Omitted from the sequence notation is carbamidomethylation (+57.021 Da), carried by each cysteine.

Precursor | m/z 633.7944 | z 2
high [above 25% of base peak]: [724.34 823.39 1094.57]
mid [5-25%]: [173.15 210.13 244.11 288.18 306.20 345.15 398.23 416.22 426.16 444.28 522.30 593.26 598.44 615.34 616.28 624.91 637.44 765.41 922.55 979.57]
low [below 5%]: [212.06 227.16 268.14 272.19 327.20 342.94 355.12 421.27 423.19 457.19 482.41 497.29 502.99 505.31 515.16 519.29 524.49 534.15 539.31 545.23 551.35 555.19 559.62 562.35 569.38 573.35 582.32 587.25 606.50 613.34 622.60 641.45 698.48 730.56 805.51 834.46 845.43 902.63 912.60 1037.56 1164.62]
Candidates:
1. TADGVVMATDMR	0.99
Monoisotopic mass: 1265.5744 Da | Mass error: -0.1 ppm | Explained intensity: 59% | Measured neutral mass: 1265.574 Da | Order taken from the database: T1-A2, M11-R12
Matched peaks: 173.15 b2 | 306.20 y2 | 327.20 b4-H2O | 345.15 b4 | 416.22 a5 | 421.27 y3 | 426.16 b5-H2O | 444.28 b5 | 505.31 y4-NH3 | 522.30 y4 | 593.26 y5 | 724.34 y6 | 805.51 y7-H2O | 823.39 y7 | 922.55 y8 | 979.57 y9 | 1094.57 y10

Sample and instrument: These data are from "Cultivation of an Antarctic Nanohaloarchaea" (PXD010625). Sample conditions: run type: fraction series; organism: Candidatus Nanohaloarchaeum antarcticus with Halorubrum lacusprofundi (enrichment co-culture); material: cells (whole cell protein extract); extract: SDS-PAGE gel slice, in-gel trypsin digest; fraction: gel slice above 315 kDa. The peptides result from digestion with trypsin. Recorded on Orbitrap Fusion Lumos. Fragments were measured at unit resolution, so match them within 0.5 m/z.